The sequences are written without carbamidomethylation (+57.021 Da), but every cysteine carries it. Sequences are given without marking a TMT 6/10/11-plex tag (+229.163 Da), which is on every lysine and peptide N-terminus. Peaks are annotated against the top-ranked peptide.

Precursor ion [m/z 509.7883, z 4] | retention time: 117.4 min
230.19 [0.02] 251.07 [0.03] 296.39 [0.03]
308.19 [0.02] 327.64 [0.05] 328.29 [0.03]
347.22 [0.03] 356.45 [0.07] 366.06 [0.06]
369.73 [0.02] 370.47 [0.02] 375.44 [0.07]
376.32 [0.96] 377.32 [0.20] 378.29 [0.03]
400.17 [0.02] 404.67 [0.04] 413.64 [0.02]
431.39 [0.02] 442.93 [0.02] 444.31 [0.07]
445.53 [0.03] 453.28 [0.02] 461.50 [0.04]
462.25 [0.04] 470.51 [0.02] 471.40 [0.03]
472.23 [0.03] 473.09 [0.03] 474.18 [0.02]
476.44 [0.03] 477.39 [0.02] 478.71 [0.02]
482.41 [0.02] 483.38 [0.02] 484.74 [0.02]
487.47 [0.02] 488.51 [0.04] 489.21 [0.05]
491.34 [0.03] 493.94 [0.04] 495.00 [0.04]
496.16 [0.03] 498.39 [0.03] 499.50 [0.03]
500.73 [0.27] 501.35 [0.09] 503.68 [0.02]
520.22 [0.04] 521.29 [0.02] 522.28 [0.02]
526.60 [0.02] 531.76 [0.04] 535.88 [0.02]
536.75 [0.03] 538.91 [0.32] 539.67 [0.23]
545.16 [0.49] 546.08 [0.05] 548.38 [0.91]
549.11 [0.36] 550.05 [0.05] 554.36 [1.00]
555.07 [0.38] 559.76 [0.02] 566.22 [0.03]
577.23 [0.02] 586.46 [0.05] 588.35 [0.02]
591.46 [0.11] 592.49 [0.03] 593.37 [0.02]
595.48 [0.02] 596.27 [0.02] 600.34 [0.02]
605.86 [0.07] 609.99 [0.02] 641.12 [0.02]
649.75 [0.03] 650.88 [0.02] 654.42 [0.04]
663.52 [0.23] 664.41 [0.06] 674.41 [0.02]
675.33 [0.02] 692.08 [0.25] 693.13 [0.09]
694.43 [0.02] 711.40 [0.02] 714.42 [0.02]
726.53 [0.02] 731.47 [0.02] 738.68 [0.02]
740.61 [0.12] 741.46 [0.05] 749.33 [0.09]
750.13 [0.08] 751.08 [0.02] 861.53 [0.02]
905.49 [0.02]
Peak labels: 376.32 y_1 | 548.38 b_5++ | 692.08 b_8++ | 663.52 b_7++ | 377.32 y_1 isotope | 740.61 b_9-H2O++ | 591.46 b_3 | 749.33 b_9++ | 444.31 b_2 | 592.49 b_3 isotope
Plausible peptides:
1) TIFFKDDGN(deam)YK (99%)
PTMs: deamidation on N9 | Molecular formula: C87[13C]12H149N16[15N]3O26 | Calculated monoisotopic mass: 2035.1235 Da | Explained intensity: 34% | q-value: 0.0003 | Protein: Green fluorescent protein (GFP, P42212) | Residues: 97-107 | Species: Aequorea victoria | Order not shown by the fragments: T1-I2, F4-K5

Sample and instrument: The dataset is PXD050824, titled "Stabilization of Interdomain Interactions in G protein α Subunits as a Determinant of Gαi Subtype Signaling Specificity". Sample origin: Homo sapiens. Proteins were proteolysed with trypsin. Note that the data were acquired on Orbitrap Fusion with CID fragmentation. Fragment masses are of low resolution, good to about 0.5 m/z.